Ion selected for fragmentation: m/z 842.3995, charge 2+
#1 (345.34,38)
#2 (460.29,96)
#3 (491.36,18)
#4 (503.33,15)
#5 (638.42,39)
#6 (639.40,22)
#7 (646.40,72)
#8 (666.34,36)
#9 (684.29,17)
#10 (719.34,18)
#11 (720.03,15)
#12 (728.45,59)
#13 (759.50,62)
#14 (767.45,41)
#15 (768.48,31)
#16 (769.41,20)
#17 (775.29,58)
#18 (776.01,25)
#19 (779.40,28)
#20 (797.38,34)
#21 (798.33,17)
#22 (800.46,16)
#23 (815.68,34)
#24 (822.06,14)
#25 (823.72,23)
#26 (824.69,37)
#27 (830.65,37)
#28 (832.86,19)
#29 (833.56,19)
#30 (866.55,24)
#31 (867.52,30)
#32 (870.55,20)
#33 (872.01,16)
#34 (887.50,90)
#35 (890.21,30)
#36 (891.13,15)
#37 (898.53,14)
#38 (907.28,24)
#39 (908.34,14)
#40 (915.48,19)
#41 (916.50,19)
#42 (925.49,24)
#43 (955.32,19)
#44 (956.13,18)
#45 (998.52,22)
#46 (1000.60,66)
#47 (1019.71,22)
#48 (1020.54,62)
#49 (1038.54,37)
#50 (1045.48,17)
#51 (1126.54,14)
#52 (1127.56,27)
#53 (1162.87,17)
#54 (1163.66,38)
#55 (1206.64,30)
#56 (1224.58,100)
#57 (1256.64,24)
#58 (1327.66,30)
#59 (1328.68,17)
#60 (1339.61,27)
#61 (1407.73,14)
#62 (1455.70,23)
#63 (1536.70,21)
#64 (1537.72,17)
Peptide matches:
1) EFDEYIQLWDPTK, very strong, 99%
Matched intensity: 47%
Bonds covered: 8 of 12
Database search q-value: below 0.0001
Precursor neutral mass: 1682.784 Da
Order not fixed by the main ion series: E1-F2, D3-E4, P11-K13
Assignments: 345.34: y3, 460.29: y4, 503.33: b4-H2O, 646.40: y5, 666.34: b5-H2O, 684.29: b5, 759.50: y6, 779.40: b6-H2O, 797.38: b6, 798.33: b6 isotope, 833.56: parent-H2O++, 887.50: y7, 925.49: b7, 1000.60: y8, 1020.54: b8-H2O, 1038.54: b8, 1163.66: y9, 1206.64: b9-H2O, 1224.58: b9, 1339.61: b10, 1407.73: y11

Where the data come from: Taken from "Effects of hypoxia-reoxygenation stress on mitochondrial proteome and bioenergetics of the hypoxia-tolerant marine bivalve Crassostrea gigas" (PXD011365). This one is from Magallana gigas. Sample details: material: gill mitochondria; extract: phosphoprotein-enriched mitochondrial proteins. Proteins were proteolysed with trypsin. Low-resolution MS/MS; allow 0.5 m/z on fragment masses.